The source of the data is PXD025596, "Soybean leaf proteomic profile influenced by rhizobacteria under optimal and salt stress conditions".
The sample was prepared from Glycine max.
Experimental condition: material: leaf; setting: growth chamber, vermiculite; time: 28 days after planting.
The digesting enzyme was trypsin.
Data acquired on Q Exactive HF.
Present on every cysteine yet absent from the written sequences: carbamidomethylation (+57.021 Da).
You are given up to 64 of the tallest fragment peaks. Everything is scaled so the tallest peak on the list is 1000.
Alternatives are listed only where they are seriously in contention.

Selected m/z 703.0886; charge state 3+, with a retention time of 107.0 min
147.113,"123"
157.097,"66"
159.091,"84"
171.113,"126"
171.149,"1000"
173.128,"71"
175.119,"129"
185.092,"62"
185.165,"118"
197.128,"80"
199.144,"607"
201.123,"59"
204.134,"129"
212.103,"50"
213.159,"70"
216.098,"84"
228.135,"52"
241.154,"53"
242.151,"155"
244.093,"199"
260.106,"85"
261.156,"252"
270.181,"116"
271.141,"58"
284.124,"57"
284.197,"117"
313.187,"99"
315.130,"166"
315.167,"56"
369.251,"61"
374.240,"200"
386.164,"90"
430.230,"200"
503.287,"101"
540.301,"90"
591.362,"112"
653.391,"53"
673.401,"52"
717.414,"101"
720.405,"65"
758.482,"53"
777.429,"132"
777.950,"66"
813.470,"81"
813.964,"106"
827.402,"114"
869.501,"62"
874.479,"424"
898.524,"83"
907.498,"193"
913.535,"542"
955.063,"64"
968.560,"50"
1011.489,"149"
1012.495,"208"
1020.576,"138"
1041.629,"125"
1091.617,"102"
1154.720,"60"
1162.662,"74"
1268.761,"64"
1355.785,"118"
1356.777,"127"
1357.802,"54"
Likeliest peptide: VVLGLAAQSNLKPVTLELGGK - high
Modifications: none
Explained intensity: 61%
Bond coverage: 16 of 20
Precursor neutral mass: 2106.244 Da
Ions assigned:
* 171.149 = a2
* 199.144 = b2
* 913.535 = y9
* 261.156 = y3
* 374.240 = y4
* 242.151 = int. GLA
* 204.134 = y2
* 171.113 = int. LG
* 1041.629 = y10
* 147.113 = y1
* 1355.785 = y13
* 185.165 = int. VL-CO
* 284.197 = int. LGL
* 270.181 = int. VLG
* 813.964 = y16 2+ 13C
* 503.287 = y5
* 717.414 = y7
* 313.187 = int. GLAA
* 540.301 = int. PVTLE
* 216.098 = int. QS
* 898.524 = y18 2+
* 813.470 = y16 2+
* 197.128 = int. PV
* 173.128 = int. VT-CO
* 213.159 = int. VL
* 777.950 = y15 2+
* 1268.761 = y12
* 955.063 = y19 2+
* 369.251 = b4
* 1154.720 = y11
* 201.123 = int. VT
* 271.141 = int. AAQ
* 315.167 = int. SNL
* 653.391 = int. PVTLEL
* 228.135 = int. NL